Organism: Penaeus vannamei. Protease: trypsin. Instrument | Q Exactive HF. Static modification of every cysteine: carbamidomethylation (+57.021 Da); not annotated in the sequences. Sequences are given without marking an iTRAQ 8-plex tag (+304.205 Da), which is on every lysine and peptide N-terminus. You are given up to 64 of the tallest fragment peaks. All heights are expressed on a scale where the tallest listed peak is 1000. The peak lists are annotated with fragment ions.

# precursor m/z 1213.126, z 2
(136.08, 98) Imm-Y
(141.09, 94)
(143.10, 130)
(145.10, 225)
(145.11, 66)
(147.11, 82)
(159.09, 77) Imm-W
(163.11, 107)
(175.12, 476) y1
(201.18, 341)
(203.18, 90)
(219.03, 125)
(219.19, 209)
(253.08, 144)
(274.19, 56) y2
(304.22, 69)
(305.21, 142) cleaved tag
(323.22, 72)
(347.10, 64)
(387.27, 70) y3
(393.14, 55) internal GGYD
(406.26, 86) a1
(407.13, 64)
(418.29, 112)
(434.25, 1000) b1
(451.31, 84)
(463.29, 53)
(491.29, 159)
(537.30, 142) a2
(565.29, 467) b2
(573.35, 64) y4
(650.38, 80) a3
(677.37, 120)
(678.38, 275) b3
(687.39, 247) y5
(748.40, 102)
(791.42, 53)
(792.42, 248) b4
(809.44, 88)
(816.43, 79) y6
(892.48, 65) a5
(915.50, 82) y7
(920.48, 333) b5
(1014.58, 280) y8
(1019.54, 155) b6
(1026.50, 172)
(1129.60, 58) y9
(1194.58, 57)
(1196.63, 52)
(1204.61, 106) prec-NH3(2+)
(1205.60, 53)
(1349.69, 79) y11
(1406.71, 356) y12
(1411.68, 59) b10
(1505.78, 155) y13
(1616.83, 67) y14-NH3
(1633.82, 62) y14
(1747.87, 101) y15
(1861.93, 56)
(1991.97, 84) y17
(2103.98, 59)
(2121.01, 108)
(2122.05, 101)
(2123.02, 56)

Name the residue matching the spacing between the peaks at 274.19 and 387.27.
Gap 113.08: leucine or isoleucine (L/I), residue mass 113.08.

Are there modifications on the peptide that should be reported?
No, none to report.

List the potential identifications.
EMLNQVGGYDVVENWLVR
P(correct): 99%

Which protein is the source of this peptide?
CHK kinase-like domain-containing protein (C7M84_010601, A0A423T3H8), residues 506 to 523.